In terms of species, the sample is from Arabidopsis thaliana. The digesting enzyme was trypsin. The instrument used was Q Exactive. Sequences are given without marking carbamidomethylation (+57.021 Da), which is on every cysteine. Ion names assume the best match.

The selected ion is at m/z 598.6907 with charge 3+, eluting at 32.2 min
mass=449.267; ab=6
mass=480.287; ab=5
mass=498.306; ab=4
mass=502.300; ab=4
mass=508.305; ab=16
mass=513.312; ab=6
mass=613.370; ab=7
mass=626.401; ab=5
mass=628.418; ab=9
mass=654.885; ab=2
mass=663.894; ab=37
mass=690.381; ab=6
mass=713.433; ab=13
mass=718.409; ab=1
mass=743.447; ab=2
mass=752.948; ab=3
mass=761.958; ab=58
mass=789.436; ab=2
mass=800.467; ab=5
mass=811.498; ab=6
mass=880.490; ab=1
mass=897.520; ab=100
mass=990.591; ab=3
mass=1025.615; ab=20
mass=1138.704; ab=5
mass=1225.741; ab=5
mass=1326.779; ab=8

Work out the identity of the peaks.
449.27 y8^2, 508.31 y14^3, 513.31 y9^2, 613.37 y11^2, 628.42 y5, 654.89 y12-18^2, 663.89 y12^2, 713.43 y13^2, 743.45 y6, 752.95 y14-18^2, 761.96 y14^2, 800.47 y7, 811.50 y15^2, 880.49 y8-17, 897.52 y8, 1025.62 y9, 1138.70 y10, 1225.74 y11, 1326.78 y12

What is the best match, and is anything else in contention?
TAVPVTSLKPGDQVLIR (high)